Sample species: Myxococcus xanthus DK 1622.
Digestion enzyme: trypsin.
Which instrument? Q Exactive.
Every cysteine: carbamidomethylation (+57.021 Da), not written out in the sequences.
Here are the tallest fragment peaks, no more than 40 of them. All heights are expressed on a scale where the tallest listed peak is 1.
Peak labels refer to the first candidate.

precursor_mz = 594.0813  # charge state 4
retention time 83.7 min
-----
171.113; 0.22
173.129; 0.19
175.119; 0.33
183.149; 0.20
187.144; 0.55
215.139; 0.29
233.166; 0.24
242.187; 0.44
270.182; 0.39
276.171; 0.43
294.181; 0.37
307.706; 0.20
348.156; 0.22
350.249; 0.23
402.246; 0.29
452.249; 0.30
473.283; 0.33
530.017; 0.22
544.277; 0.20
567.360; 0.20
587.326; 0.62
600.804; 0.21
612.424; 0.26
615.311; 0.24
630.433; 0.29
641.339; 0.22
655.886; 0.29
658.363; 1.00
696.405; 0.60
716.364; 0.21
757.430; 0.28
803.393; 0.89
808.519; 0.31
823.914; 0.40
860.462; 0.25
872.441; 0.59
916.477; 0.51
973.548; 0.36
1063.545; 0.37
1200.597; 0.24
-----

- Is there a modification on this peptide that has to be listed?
  No, none to report.

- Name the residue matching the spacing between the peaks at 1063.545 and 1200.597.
  Observed 137.052, residue mass 137.059, matched to histidine (H).

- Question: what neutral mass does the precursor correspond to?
  Applying (m/z − 1.00728) × 4 yields 2372.296 Da.

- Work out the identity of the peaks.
  242.19 (KL internal); 276.17 (b2); 294.18 (y2); 348.16 (PSY internal); 452.25 (y4); 544.28 (PPSYV internal); 600.80 (y10^2); 612.42 (b5-H2O); 615.31 (y5); 630.43 (b5); 641.34 (y11-H2O^2); 655.89 (b11^2); 716.36 (y6); 803.39 (y7); 823.91 (y14^2); 872.44 (y15^2); 916.48 (y8); 1063.55 (y9); 1200.60 (y10)

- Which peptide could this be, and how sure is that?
  FKLKLPPSYVHFISTYGTFK, 0.99

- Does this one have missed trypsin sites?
  Cleavage was missed after K2 and K4, for a total of 2.

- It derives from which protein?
  Knr4/Smi1-like domain-containing protein (MXAN_1627, Q1DBU4), residues 47 to 66.

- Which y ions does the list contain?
  y2, y4, y5, y6, y7, y8, y9, y10, y14 and y15.